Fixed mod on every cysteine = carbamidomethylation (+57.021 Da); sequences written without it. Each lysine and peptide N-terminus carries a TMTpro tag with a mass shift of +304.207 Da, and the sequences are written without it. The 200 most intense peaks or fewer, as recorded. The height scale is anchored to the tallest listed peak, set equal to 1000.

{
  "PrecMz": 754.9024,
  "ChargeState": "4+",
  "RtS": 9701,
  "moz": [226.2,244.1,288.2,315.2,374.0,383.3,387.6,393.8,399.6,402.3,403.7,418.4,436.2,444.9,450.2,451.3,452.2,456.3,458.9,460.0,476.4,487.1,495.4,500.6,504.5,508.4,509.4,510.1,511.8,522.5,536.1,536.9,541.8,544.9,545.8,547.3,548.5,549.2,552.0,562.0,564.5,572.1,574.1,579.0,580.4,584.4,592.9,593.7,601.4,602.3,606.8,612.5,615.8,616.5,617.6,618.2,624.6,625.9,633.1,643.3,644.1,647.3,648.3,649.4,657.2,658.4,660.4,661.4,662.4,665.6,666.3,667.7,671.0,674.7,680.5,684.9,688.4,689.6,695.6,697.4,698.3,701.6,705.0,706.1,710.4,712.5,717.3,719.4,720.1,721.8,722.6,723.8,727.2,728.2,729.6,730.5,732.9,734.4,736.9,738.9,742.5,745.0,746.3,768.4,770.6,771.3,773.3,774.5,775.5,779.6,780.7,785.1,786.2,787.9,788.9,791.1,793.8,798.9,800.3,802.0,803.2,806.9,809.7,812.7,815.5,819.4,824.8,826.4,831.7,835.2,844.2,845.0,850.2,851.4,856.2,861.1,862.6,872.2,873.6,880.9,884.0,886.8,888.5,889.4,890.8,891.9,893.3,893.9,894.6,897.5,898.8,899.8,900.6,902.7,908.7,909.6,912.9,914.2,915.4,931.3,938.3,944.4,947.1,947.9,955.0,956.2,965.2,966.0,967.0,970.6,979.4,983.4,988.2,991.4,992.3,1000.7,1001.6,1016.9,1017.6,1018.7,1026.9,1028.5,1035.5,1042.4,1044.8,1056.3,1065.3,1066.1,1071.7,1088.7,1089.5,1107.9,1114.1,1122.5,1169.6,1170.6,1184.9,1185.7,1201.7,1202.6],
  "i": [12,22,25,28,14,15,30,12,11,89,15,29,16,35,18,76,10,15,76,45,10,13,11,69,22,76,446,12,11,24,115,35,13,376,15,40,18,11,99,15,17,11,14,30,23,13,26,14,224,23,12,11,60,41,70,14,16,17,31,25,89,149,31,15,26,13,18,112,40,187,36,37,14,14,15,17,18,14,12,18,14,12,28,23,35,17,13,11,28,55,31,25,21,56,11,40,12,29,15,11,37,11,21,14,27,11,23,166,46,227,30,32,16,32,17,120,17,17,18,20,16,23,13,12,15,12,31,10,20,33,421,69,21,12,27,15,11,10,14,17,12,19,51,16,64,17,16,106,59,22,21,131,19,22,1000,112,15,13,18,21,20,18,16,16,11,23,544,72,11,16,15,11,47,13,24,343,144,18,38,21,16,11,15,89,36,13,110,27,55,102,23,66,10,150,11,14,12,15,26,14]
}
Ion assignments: y15++ = 908.7, y16++ = 965.2, b6++ = 509.4, y14++ = 844.2, b7++ = 544.9, y17++ = 1000.7, y13++ = 779.6, b8++ = 601.4, y11++ = 665.6, b4 = 774.5, y19++ = 1122.5, y5 = 647.3, y15-H2O++ or y15-NH3++ = 899.8, b3 = 661.4, y18++ = 1065.3, b13++ = 893.9, b7 = 1088.7, y9++ = 552.0, y6++ = 402.3, b5 = 888.5, b4 isotope = 775.5, b2 = 547.3, b3 isotope = 662.4, b6 = 1017.6, y5 isotope = 648.3, b1 = 418.4, b8 = 1201.7, b7 isotope = 1089.5, b6 isotope = 1018.7, b2 isotope = 548.5, b5 isotope = 889.4, b8 isotope = 1202.6
Candidate: LENLNEAIEEDIVQSVLRPTNCR
Assignment confidence: 0.99
PTMs: only the fixed ones; Chemical formula: C121[13C]7H215N35[15N]2O44S; Calculated monoisotopic mass: 3015.5620 Da; Precursor error: +6.1 ppm; Backbone bonds with an ion: 15 of 22; Species: Homo sapiens; Order not fixed by the main ion series: D11-I12, S15-L17, P19-R23

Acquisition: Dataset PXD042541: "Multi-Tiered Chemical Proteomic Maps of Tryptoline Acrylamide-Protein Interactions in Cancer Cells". Biological source: Homo sapiens. Digestion protease: trypsin. Fragmentation was carried out by CID. MS2 resolution: low (0.5 m/z tolerance).